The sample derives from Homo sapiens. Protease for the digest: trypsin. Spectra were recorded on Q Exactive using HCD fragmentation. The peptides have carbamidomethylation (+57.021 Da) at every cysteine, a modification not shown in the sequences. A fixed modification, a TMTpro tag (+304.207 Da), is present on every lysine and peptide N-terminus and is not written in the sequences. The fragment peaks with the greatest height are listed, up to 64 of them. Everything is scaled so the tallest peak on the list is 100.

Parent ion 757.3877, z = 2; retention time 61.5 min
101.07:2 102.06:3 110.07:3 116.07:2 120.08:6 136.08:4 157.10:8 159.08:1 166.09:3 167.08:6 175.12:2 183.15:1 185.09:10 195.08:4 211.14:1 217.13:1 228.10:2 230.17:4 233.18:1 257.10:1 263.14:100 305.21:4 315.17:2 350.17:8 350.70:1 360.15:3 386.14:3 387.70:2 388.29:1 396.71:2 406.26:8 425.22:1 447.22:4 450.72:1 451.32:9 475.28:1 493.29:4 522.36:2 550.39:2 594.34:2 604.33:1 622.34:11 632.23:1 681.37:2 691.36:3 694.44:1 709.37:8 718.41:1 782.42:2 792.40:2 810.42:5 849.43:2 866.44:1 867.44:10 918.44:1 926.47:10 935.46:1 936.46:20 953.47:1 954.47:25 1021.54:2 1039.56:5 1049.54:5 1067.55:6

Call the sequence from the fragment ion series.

The 2+ precursor at m/z 757.3877 corresponds to a neutral mass of 1512.761 Da.

The y ladder begins at 19.018 (water plus a proton) and is read from the C-terminus:
y1 166.09: +147.07 = F
y2 263.14: +97.05 = P
y3 350.17: +87.03 = S
y4 447.22: +97.05 = P
Final y -> MH+: 1066.55 = residues not identified by this step

b ladder from the N-terminus, baseline proton = 1.007:
b1 406.26: +405.25 = T with the terminal +304.21
b2 493.29: +87.03 = S
b3 622.34: +129.05 = E
b4 709.37: +87.03 = S
b5 810.42: +101.05 = T
b6 867.44: +57.02 = G
b7 954.47: +87.03 = S
b8 1067.55: +113.08 = L/I

The matching sequence is TSESTGSLPSPF, which has a calculated mass of 1512.763 Da. The masses do not tell L from I, so that choice is not read from the ladders.

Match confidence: very strong
Annotated peaks: y1 at 166.09 | y2 at 263.14 | y3 at 350.17 | y4 at 447.22 | b1 at 406.26 | b2 at 493.29 | b3 at 622.34 | b4 at 709.37 | b5 at 810.42 | b6 at 867.44 | b7 at 954.47 | b8 at 1067.55 | b2-H2O at 475.28 | b3-H2O at 604.33 | b4-H2O at 691.36 | b5-H2O at 792.40 | b6-H2O at 849.43 | b7-H2O at 936.46 | b8-H2O at 1049.54 | a3 at 594.34 | a4 at 681.37 | a5 at 782.42 | a7 at 926.47 | a8 at 1039.56 | internal-PS-CO at 157.10 | internal-TG at 159.08 | internal-PS-H2O at 167.08 | internal-LP-CO at 183.15 | internal-PS at 185.09 | internal-LP at 211.14 | immonium E at 102.06 | immonium F at 120.08 | cleaved tag at 305.21